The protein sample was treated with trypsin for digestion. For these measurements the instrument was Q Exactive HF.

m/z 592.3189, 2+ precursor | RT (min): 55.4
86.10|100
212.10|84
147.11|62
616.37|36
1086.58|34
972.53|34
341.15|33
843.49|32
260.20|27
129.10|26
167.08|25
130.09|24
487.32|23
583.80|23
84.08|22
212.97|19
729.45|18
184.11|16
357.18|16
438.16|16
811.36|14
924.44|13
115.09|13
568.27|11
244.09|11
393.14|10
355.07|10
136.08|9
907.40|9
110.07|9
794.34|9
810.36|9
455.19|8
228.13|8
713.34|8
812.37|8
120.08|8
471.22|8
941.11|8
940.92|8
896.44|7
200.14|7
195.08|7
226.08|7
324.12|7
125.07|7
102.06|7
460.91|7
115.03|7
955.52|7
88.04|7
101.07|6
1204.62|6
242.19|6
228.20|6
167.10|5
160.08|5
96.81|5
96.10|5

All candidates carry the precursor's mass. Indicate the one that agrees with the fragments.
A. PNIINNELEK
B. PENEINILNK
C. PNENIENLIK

C, i.e. PNENIENLIK. Matched b and y ions stand at 4 for A, 5 for B and 14 for C.

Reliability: 99%
Peaks accounted for: 84.08 [imm K-NH3] | 86.10 [imm L/I] | 102.06 [imm E] | 129.10 [y1-H2O+] | 130.09 [y1-NH3+] | 147.11 [y1+] | 184.11 [a2+] | 195.08 [b2-NH3+] | 200.14 [internal NI-CO] | 212.10 [b2+] | 226.08 [internal NE-H2O] | 228.13 [internal NI] | 242.19 [y2-H2O+] | 244.09 [internal NE] | 260.20 [y2+] | 324.12 [b3-NH3+] | 341.15 [b3+] | 357.18 [internal ENI] | 438.16 [b4-NH3+] | 455.19 [b4+] | 487.32 [y4+] | 568.27 [b5+] | 583.80 [prec-NH3++] | 616.37 [y5+] | 729.45 [y6+] | 794.34 [b7-NH3+] | 811.36 [b7+] | 843.49 [y7+] | 896.44 [a8+] | 924.44 [b8+] | 955.52 [y8-NH3+] | 972.53 [y8+] | 1086.58 [y9+]